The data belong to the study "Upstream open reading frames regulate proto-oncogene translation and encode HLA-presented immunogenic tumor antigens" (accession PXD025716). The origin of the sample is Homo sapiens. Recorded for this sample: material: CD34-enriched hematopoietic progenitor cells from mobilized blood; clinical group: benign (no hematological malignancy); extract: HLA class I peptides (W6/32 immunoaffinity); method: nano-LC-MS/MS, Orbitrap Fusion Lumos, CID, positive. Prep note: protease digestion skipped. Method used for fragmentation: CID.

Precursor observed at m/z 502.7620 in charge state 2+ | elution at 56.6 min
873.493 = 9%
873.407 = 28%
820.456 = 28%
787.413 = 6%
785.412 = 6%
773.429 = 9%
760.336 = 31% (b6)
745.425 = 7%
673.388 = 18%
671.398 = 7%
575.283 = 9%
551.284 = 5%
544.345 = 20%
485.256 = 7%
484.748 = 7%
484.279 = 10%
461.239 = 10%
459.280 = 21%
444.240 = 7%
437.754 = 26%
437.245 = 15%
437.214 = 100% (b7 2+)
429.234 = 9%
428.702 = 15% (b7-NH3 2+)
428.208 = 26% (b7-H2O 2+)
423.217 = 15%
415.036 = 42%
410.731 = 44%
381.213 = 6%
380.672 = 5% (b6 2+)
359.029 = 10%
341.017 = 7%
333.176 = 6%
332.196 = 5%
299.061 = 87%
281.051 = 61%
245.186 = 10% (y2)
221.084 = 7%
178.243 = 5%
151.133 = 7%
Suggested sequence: DRSQSWIL, good
Chemical formula: C44H69N13O14; Theoretical neutral mass: 1003.5087 Da; Matched intensity: 25%; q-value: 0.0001; Protein's organism: Homo sapiens; Stretches of unproven order: D1-W6
Looks chimeric with: ALFEGKVQL, 2+, precursor 502.79. Ions: b3 332.196, b4 461.239, y5 544.345, y6 673.388, b7 745.425, y7 820.456